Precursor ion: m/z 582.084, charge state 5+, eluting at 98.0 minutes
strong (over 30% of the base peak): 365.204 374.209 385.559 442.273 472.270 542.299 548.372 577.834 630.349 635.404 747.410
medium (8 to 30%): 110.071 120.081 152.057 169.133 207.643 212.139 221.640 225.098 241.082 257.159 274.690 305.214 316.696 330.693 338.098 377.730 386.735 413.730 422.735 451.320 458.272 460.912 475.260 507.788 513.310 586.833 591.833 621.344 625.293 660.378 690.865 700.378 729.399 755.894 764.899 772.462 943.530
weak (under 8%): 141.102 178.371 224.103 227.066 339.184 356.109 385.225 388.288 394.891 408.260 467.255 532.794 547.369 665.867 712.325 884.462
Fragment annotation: 451.320 (y1 +K[+304.2071]), 548.372 (y2 +P), 274.690 (y2++), 635.404 (y3 +S), 772.462 (y4 +H), 386.735 (y4++), 586.833 (y8++), 630.349 (y9++ +S), 665.867 (y10++ +A), 442.273 (b1 +[+304.2071]-H), 221.640 (b1++), 513.310 (b2 +A), 257.159 (b2++), 660.378 (b3 +F), 330.693 (b3++), 747.410 (b4 +S), 374.209 (b4++), 422.735 (b5++ +P), 943.530 (b6 +V), 472.270 (b6++), 507.788 (b7++ +A), 377.730 (y4-H2O++), 577.834 (y8-H2O++), 621.344 (y9-H2O++), 700.378 (y11-H3PO4++), 764.899 (y12-H3PO4++), 729.399 (b4-H2O), 365.204 (b4-H2O++), 413.730 (b5-H2O++), 542.299 (b8-H3PO4++), 591.833 (b9-H3PO4++), 225.098 (int HS), 110.071 (imm(H)), 120.081 (imm(F)), 305.214 (intact tag)
Suggested sequence: [+304.2071]-HAFSPVAS[+79.9663]VES[+79.9663]ASGETLHSPK[+304.2071] (80%); alternatively [+304.2071]-HAFSPVAS[+79.9663]VESAS[+79.9663]GETLHSPK[+304.2071] (15%)
Same sequence; the site is what is uncertain.
Protein match: Alpha-2-HS-glycoprotein (Ahsg, P29699)
Species: Mus musculus
Neutral mass: 2905.384 Da

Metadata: This one is from Mus musculus. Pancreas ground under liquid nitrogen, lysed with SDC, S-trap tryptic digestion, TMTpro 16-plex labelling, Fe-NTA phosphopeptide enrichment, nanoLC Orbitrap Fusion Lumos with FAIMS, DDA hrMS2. The protein sample was treated with trypsin for digestion. How were the spectra acquired? On Orbitrap Fusion Lumos, using HCD.